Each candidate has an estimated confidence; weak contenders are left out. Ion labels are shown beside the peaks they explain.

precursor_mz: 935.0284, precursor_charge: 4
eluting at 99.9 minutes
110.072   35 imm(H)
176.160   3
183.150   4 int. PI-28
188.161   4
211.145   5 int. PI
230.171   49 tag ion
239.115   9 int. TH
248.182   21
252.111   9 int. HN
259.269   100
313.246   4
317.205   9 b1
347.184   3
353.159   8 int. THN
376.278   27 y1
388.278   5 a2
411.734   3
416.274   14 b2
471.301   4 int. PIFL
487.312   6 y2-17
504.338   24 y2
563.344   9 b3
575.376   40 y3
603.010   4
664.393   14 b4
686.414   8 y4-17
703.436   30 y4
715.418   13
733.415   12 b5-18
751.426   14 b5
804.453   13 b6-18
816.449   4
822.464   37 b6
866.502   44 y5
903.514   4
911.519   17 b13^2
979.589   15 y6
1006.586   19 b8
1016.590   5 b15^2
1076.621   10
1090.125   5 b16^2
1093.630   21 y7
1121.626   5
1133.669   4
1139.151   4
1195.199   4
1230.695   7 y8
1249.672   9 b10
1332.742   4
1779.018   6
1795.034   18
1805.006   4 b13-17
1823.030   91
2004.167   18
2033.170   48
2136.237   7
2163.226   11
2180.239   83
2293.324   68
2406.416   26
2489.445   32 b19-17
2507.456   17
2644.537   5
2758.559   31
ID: (+229.16)-SVFTSALANETNK(+229.16)PIFLITHNLYQAQK(+229.16) with an M+1 precursor
Chance of being right: 60%

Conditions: Organism(s): Bacillus subtilis PY79. Sample conditions: strain: PY79; material: mature spores; extract: high pH reversed-phase peptide fraction; fraction: 8. Protease used: trypsin. Tandem mass spectra were obtained on Orbitrap Fusion.